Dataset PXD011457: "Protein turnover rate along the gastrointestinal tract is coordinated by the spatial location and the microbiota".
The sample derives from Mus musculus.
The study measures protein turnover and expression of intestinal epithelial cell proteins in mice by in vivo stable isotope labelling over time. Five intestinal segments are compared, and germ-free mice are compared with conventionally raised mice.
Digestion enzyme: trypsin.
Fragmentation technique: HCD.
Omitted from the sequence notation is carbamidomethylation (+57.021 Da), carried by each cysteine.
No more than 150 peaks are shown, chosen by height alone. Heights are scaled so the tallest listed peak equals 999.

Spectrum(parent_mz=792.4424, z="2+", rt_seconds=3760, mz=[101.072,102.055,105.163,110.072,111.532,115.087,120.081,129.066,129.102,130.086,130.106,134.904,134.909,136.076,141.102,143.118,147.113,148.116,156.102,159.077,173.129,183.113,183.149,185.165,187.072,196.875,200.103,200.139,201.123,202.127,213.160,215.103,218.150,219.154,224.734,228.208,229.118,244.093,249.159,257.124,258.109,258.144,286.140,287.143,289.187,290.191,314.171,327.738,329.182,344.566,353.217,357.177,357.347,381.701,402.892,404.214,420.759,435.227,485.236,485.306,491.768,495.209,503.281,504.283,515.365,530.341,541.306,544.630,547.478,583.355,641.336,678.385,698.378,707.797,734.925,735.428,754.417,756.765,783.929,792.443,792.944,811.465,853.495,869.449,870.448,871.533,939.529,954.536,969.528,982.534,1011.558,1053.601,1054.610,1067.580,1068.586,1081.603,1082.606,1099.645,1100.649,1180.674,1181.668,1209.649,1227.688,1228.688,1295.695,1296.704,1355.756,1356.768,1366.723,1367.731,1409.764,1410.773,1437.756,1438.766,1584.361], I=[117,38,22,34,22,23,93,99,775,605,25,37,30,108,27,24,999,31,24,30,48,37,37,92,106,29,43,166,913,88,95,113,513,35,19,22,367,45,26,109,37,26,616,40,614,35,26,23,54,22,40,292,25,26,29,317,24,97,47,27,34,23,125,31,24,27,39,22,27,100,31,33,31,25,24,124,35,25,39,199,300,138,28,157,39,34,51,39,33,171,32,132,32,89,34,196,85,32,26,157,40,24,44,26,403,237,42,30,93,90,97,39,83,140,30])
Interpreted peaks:
y1 +K	147.113
y2 +A	218.150
y3 +A	289.187
y4 +D	404.214
y5 +V	503.281
y8 +RLV	871.533
y10 +LD	1099.645
y13 +GAQ	1355.756
y13^2	678.385
y14^2 +L	734.925
b2 +DL	229.118
b3 +G	286.140
b4 +A	357.177
b5 +Q	485.236
b8 +LDR	869.449
b8^2	435.227
b9 +L	982.534
b9^2	491.768
b10 +V	1081.603
b10^2	541.306
b11 +V	1180.674
b12 +D	1295.695
b13 +A	1366.723
b14 +A	1437.756
y1-H2O	129.102
y1-NH3	130.086
y2-H2O	200.139
y9-NH3	969.528
a2	201.123
a3	258.144
a4	329.182
a9	954.536
a10	1053.601
precursor-NH3^2	783.929
precursor^2	792.443
internal GA	129.066
internal DA-CO	159.077
internal LV-CO	185.165
internal DA	187.072
internal AQ	200.103
internal LV	213.160
internal VD	215.103
internal GAQ	257.124
internal DAA	258.109
internal VVD	314.171
imm. Q	101.072
y1-H2O+i	130.106
y1+i	148.116
a2+i	202.127
y2+i	219.154
b3+i	287.143
y3+i	290.191
y5+i	504.283
precursor^2+i	792.944
b8+i	870.448
a10+i	1054.610
b10+i	1082.606
y10+i	1100.649
b11+i	1181.668
b12+i	1296.704
y13+i	1356.768
b13+i	1367.731
b14+i	1438.766
Putative peptide: DLGAQLDRLVVDAAK, secure, 99%
Chemical formula: C68H118N20O23; Mass error: +1.5 ppm; Bond coverage: 13 of 14; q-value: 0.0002; Protein's organism: Mus musculus; Precursor neutral mass: 1582.870 Da; Residues whose order the peaks leave open: L6-D7